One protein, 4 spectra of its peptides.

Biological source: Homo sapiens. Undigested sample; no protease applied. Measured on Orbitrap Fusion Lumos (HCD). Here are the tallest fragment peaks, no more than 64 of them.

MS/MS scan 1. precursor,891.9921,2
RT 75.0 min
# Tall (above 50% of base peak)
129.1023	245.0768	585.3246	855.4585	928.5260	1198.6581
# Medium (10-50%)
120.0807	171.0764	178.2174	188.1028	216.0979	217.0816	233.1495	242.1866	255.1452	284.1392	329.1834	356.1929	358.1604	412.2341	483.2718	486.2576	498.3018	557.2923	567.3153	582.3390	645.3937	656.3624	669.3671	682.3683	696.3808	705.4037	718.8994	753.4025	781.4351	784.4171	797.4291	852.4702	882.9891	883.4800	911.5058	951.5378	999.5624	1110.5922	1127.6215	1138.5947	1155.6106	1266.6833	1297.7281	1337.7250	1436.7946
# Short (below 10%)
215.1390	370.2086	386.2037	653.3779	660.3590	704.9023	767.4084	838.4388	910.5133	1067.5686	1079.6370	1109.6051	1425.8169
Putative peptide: DELKVAQAPWKAVNTL
Confidence: 99%
Peaks accounted for: y2 at 233.1495, y6 at 645.3937, y8 at 928.5260, y9 at 999.5624, y10 at 1127.6215, y11 at 1198.6581, y12 at 1297.7281, y13 at 1425.8169, b2 at 245.0768, b3 at 358.1604, b4 at 486.2576, b5 at 585.3246, b6 at 656.3624, b7 at 784.4171, b8 at 855.4585, b10 at 1138.5947, b11 at 1266.6833, b12 at 1337.7250, b12^2 at 669.3671, b13 at 1436.7946, b13^2 at 718.8994, y2-H2O at 215.1390, y3-H2O at 329.1834, y8-H2O at 910.5133, y8-NH3 at 911.5058, y10-H2O at 1109.6051, y10-NH3 at 1110.5922, y13-NH3^2 at 704.9023, b5-H2O at 567.3153, b8-NH3 at 838.4388, b12-H2O^2 at 660.3590, a2 at 217.0816, parent-H2O^2 at 882.9891, parent-NH3^2 at 883.4800, int NT-CO at 188.1028, int NT at 216.0979, int LK at 242.1866, int PW at 284.1392, int VAQA at 370.2086, int AVNT at 386.2037, int PWK at 412.2341, int APWK at 483.2718, int PWKAV at 582.3390, int PWKAVN at 696.3808, y13-NH3^2+i at 705.4037

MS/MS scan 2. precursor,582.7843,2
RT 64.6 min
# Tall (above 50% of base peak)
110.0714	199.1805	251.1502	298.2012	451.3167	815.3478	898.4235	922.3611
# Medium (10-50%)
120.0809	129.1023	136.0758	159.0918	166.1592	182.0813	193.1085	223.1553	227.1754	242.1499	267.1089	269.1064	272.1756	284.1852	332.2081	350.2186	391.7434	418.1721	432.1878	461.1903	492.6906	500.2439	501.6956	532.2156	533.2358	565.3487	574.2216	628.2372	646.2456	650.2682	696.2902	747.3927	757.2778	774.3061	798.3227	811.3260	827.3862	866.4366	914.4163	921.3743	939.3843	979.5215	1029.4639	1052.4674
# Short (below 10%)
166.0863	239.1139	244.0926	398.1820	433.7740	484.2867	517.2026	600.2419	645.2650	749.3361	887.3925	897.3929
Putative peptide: HLVPWNHDF
Confidence: 99%
Peaks accounted for: y1 at 166.0863, y3 at 418.1721, y4 at 532.2156, y6 at 815.3478, y7 at 914.4163, b2 at 251.1502, b3 at 350.2186, b6 at 747.3927, b8^2 at 500.2439, y6-NH3 at 798.3227, y7-NH3 at 897.3929, b3-H2O at 332.2081, b7-H2O at 866.4366, a2 at 223.1553, int PWN at 398.1820, int PWNHD at 650.2682, immonium H at 110.0714, immonium F at 120.0809, immonium W at 159.0918
Apparently also in the isolation window: ILQDYTHEF, 2+, precursor 583.28. Ions: b2 at 227.1754, y3 at 432.1878, y4 at 533.2358, y6 at 811.3260, y7 at 939.3843, y8 at 1052.4674

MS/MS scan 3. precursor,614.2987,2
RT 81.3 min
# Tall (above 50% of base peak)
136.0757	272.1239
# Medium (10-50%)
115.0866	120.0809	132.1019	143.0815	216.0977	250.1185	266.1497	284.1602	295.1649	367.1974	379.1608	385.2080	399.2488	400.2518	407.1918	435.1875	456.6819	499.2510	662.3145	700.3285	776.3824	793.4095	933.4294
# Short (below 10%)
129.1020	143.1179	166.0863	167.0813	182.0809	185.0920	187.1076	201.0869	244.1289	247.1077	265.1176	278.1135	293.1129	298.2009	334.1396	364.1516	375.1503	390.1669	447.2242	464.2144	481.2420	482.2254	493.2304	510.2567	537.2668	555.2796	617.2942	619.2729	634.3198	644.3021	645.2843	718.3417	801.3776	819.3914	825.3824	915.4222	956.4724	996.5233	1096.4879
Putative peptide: AAEYPSVTNYL
Confidence: 99%
Peaks accounted for: y1 at 132.1019, y2 at 295.1649, y4 at 510.2567, y7 at 793.4095, y8 at 956.4724, b2 at 143.0815, b3 at 272.1239, b4 at 435.1875, b6 at 619.2729, b7 at 718.3417, b8 at 819.3914, b9 at 933.4294, b10 at 1096.4879, y4-NH3 at 493.2304, y7-NH3 at 776.3824, b7-H2O at 700.3285, b8-H2O at 801.3776, b9-H2O at 915.4222, a2 at 115.0866, a3 at 244.1289, a4 at 407.1918, int PS-H2O at 167.0813, int PS at 185.0920, int SV at 187.1076, int AE at 201.0869, int TN at 216.0977, int NY-CO at 250.1185, int EY-CO at 265.1176, int PSV-H2O at 266.1497, int NY at 278.1135, int PSV at 284.1602, int EY at 293.1129, int AEY at 364.1516, int TNY at 379.1608, int PSVT at 385.2080, int EYP at 390.1669, int YPSV at 447.2242, int PSVTN at 499.2510, int PSVTNY at 662.3145, immonium Y at 136.0757

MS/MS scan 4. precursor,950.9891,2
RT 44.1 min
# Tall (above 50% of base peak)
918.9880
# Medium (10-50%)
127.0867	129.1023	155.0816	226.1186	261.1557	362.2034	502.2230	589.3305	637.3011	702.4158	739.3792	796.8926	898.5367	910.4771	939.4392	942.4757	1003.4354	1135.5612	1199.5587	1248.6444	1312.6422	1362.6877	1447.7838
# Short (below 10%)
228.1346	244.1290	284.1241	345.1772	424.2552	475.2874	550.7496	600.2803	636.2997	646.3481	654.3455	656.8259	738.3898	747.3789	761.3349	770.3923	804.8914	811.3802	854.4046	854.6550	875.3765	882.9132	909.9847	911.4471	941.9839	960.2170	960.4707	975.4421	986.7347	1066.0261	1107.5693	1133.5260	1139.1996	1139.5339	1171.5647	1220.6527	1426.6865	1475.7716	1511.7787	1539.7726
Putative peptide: SM(+15.99)ANRGQNQPVLNITNK
Confidence: 99%
Peaks accounted for: y2 at 261.1557, y3 at 362.2034, y4 at 475.2874, y5 at 589.3305, y6 at 702.4158, y8 at 898.5367, b7 at 761.3349, b8 at 875.3765, b9 at 1003.4354, b9^2 at 502.2230, b10^2 at 550.7496, b11 at 1199.5587, b11^2 at 600.2803, b12 at 1312.6422, b12^2 at 656.8259, b13 at 1426.6865, b14 at 1539.7726, b14^2 at 770.3923, y1-H2O at 129.1023, y2-NH3 at 244.1290, y3-NH3 at 345.1772, b8-CH4SO at 811.3802, b9-CH4SO at 939.4392, b11-CH4SO at 1135.5612, b12-CH4SO at 1248.6444, b13-CH4SO at 1362.6877, b14-CH4SO at 1475.7716, a9 at 975.4421, a11 at 1171.5647, a14 at 1511.7787, parent-CH4SO^2 at 918.9880, parent-H2O^2 at 941.9839, parent-NH3^2 at 942.4757, int PVLN at 424.2552

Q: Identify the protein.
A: Carbamoyl-phosphate synthase [ammonia], mitochondrial (CPS1, P31327).

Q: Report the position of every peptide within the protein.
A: HLVPWNHDF (243-251), SMANRGQNQPVLNITNK (312-328), AAEYPSVTNYL (948-958), DELKVAQAPWKAVNTL (1097-1112).

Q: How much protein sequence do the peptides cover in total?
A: Sequence coverage: 53/1500 residues, 4%.